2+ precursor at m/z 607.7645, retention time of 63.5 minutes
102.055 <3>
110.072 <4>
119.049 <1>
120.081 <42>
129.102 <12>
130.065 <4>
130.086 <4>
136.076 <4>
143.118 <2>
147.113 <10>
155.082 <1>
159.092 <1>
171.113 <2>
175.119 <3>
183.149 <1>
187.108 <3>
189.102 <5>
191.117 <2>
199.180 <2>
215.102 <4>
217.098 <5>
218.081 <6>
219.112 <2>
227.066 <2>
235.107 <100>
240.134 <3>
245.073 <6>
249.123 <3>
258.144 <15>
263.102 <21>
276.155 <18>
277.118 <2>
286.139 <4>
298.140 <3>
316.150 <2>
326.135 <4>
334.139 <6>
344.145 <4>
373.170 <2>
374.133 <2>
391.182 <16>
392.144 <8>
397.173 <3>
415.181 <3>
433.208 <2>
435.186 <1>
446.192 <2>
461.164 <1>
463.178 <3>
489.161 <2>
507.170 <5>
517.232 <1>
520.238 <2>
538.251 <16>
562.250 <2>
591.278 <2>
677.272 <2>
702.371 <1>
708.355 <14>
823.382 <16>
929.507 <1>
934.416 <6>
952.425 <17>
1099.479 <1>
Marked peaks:
y1 147.113
y2 276.155
y3 391.182
y4 538.251
y6 708.355
y7 823.382
y8 952.425
b2 263.102
b3 392.144
b4 507.170
b6 677.272
y1-H2O 129.102
y1-NH3 130.086
y2-H2O 258.144
y3-H2O 373.170
y4-H2O 520.238
y5-H2O 591.278
y8-H2O 934.416
b3-H2O 374.133
b4-H2O 489.161
a2 235.107
int(VA-CO) 143.118
int(VA) 171.113
int(DV-CO) 187.108
int(AF-CO) 191.117
int(DV) 215.102
int(AF) 219.112
int(FE-CO) 249.123
int(FE) 277.118
int(DVA) 286.139
int(EDV-H2O) 326.135
int(AFD) 334.139
int(EDV) 344.145
int(EDVA) 415.181
int(DVAF) 433.208
int(AFDE) 463.178
E immonium 102.055
F immonium 120.081
Best match: N[Deamidated]FEDVAFDEK, probability 0.99
Modifications: deamidation on N1 | Formula: C54H75N11O21 | Calculated monoisotopic mass: 1213.5139 Da | Precursor mass error: +0.5 ppm | Backbone bonds with an ion: 7 of 9 | Order not shown by the fragments: N1-F2, V5-A6

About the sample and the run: Derived from Homo sapiens. The protease used was trypsin. Spectra were acquired by HCD fragmentation; the instrument was Q Exactive Plus.